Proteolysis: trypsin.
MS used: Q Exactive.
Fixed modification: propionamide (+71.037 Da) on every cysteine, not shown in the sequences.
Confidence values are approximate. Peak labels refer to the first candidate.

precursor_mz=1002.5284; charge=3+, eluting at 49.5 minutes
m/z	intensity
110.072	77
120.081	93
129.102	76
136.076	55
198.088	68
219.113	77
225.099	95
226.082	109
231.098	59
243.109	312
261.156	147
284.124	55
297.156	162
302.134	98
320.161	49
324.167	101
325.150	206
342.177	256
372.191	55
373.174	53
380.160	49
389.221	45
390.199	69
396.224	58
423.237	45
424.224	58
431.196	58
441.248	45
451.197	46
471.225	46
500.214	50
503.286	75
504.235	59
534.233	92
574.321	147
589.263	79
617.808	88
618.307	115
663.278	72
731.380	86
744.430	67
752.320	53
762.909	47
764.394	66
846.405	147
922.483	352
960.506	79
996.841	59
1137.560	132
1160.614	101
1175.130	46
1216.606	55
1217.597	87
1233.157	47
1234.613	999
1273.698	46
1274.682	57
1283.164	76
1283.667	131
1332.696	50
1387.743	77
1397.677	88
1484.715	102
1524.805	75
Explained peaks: 261.156 y2 +NK; 390.199 y3 +E; 503.286 y4 +L; 574.321 y5 +A; 744.430 y7 +AV; 960.506 y9 +TD; 1160.614 y11 +SI; 1273.698 y12 +L; 1387.743 y13 +N; 1524.805 y14 +H; 762.909 y14^2; 1175.130 y22^2; 1283.164 y24^2 +TD; 1332.696 y25^2 +V; 243.109 b2 +QN; 342.177 b3 +V; 441.248 b4 +V; 129.102 y1-H2O; 372.191 y3-H2O; 373.174 y3-NH3; 225.099 b2-H2O; 226.082 b2-NH3; 324.167 b3-H2O; 325.150 b3-NH3; 423.237 b4-H2O; 424.224 b4-NH3; 1137.560 b11-NH3; 996.841 precursor-NH3^3; 110.072 imm(H); 1283.667 y24^2 13C
Candidate sequences:
1) QNVVTDNGNVILDVHNLSITDAVALENK | confident, 99%
Modifications: none
Calculated mass: 3004.5465 Da
Mass error: +5.6 ppm
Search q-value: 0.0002
Observed mass: 3004.563 Da
Apparently also in the isolation window: FATEASYPPFEFIDAGNK (2+, m/z 1002.48): 219.113 b2; 320.161 b3; 764.394 y7; 1234.613 y11; 1397.677 y12; 1484.715 y13